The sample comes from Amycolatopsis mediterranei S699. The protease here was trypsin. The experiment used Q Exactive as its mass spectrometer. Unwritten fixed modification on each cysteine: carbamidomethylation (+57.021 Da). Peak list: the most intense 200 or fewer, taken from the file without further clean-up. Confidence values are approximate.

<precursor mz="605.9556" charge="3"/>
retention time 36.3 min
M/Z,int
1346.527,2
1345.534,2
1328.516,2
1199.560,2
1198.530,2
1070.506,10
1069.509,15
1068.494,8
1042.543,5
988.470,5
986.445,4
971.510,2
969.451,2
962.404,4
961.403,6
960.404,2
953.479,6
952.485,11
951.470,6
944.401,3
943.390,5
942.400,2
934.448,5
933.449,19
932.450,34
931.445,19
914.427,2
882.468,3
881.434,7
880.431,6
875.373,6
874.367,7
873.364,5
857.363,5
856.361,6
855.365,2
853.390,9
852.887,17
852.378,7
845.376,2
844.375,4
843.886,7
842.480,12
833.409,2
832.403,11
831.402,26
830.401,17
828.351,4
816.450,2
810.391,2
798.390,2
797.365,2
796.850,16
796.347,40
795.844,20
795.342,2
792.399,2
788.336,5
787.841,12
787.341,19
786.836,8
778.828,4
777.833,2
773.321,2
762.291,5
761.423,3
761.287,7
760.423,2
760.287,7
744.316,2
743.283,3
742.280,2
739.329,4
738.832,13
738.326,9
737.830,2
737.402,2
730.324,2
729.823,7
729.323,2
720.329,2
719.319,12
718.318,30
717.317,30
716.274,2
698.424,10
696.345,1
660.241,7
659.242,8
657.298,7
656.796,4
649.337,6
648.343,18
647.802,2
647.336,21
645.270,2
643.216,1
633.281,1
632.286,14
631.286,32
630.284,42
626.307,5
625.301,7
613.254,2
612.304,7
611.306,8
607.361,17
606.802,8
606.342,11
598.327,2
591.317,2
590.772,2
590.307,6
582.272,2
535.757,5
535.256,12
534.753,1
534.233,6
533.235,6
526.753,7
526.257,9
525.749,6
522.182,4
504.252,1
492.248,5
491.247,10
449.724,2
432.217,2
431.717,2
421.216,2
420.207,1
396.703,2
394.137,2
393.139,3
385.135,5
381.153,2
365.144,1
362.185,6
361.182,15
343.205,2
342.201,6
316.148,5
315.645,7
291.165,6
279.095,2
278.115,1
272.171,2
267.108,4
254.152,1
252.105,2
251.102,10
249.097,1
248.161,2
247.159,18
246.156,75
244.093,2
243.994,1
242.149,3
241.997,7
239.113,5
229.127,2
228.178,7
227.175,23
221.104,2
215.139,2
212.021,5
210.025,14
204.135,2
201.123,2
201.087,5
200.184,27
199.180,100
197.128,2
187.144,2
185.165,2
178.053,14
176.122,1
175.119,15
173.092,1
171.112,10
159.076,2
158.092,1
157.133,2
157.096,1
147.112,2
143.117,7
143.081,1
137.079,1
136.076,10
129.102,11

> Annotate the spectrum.
| m/z | ion |
|---|---|
| 136.076 | Imm-Y |
| 137.079 | Imm-Y isotope |
| 158.092 | y1-NH3 |
| 175.119 | y1 |
| 176.122 | y1 isotope |
| 199.180 | a2 |
| 200.184 | a2 isotope |
| 227.175 | b2 |
| 228.178 | b2 isotope |
| 229.127 | y2-NH3 |
| 246.156 | y2 |
| 247.159 | y2 isotope |
| 248.161 | y2 2nd isotope |
| 315.645 | y6++ |
| 316.148 | y6++ isotope |
| 342.201 | b3 |
| 343.205 | b3 isotope |
| 361.182 | y3 |
| 362.185 | y3 isotope |
| 381.153 | int. NEH |
| 385.135 | int. PGDD |
| 393.139 | int. DYN |
| 522.182 | int. DYNE |
| 525.749 | y10-H2O++ |
| 533.235 | y5 |
| 534.753 | y10++ |
| 613.254 | y6-NH3 |
| 630.284 | y6 |
| 631.286 | y6 isotope |
| 632.286 | y6 2nd isotope |
| 717.317 | y7 |
| 729.323 | y13-NH3++ |
| 737.830 | y13++ |
| 786.836 | y14-NH3++ |
| 795.342 | y14++ |
| 830.401 | y8 |
| 914.427 | y9-NH3 |
| 931.445 | y9 |
| 986.445 | b8 |
| 1068.494 | y10 |

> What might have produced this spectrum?
LLDYNEHTLSPGDDAR, probability 99%

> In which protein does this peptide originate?
2-isopropylmalate synthase (leuA, A0A9R0P722), residues 506 to 521.

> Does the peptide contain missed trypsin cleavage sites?
None.

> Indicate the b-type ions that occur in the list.
b2, b3 and b8.

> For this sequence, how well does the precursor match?
Error in ppm: +0.8 (calculated m/z 605.9551).